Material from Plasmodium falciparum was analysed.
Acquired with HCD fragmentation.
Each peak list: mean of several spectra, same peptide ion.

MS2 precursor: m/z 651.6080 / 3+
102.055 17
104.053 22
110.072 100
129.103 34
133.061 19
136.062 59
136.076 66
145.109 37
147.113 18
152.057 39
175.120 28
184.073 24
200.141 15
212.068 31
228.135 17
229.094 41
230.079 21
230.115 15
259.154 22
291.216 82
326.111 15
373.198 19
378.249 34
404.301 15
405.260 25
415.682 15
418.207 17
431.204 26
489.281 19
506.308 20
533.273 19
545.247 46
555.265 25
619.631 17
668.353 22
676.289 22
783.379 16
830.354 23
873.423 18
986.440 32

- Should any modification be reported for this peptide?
  Modified: yes (an iTRAQ 4-plex tag on the N-terminus and carbamidomethylation on C6).

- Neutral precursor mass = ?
  1951.802 Da, obtained as 3 × (m/z − 1.00728).

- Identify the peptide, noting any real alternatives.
  [iTRAQ4plex]-GNDNMC[Carbamidomethyl]GNYDIHNER
Confidence: 0.99

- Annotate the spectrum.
  175.120 → y1
418.207 → y3
555.265 → y4
668.353 → y5
783.379 → y6
431.204 → b3
545.247 → b4
676.289 → b5
102.055 → immonium E
104.053 → immonium M
110.072 → immonium H
136.076 → immonium Y
145.109 → tag ion

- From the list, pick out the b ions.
  b3, b4 and b5.

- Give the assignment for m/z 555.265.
  The ion at m/z 555.265 is y4, corresponding to the last 4 residues (HNER), charge 1+.

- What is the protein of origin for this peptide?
  Trophozoite exported protein 1 (TEX1, Q6LFN2), residues 249 to 263.